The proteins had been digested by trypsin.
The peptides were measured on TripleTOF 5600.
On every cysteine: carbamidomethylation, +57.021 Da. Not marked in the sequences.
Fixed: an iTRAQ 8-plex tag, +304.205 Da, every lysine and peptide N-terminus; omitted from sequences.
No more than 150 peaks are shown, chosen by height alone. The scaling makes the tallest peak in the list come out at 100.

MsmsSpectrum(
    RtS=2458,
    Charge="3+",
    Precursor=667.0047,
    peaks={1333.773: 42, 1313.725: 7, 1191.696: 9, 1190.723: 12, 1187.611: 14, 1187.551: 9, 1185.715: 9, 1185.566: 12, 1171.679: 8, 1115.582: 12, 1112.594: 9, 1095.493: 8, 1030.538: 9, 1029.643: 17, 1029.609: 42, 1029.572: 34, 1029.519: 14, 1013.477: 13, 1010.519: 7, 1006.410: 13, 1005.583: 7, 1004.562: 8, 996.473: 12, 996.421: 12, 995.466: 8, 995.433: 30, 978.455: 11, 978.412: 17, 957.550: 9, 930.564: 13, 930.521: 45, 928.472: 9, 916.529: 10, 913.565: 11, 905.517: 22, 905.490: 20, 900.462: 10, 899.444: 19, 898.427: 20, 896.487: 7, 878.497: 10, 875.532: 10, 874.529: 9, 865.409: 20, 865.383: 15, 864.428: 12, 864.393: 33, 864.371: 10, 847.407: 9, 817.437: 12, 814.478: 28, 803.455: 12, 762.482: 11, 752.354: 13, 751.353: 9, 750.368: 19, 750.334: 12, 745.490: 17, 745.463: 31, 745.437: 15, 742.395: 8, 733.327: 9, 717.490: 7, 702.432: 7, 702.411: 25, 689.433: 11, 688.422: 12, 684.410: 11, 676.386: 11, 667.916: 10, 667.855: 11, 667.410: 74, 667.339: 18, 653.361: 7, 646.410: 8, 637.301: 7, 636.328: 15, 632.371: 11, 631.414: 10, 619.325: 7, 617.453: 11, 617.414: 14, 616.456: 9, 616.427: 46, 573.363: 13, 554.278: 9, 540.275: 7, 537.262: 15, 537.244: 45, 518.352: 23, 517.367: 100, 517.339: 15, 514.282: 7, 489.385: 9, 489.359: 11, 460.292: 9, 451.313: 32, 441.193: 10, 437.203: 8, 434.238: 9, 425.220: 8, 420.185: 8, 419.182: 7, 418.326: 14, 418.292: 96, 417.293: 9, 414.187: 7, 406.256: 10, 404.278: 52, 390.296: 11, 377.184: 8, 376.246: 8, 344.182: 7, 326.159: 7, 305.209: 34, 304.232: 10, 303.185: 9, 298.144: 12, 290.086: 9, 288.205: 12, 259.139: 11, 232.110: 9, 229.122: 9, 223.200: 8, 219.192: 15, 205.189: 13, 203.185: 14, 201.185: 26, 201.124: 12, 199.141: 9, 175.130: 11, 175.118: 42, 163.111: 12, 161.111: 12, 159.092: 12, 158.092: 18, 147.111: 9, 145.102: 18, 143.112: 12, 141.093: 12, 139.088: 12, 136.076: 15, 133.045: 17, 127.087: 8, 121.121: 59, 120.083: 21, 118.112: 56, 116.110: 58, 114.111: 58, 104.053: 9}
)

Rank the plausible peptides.
LVVECVMNNVTCTR (confidence 99%)

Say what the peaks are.
imm M 104.053
reporter 114.111
reporter 116.110
reporter 118.112
reporter 121.121
y1-NH3 158.092
y1 175.118
y2-NH3 259.139
intact tag 305.209
a1 390.296
b1 418.292
a2 489.359
b2 517.367
y4 537.244
b3 616.427
y6-NH3 733.327
b4 745.463
y6 750.368
y7 864.393
b5 905.517
y8-NH3 978.412
y8 995.433
b6 1004.562

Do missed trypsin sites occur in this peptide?
No missed sites.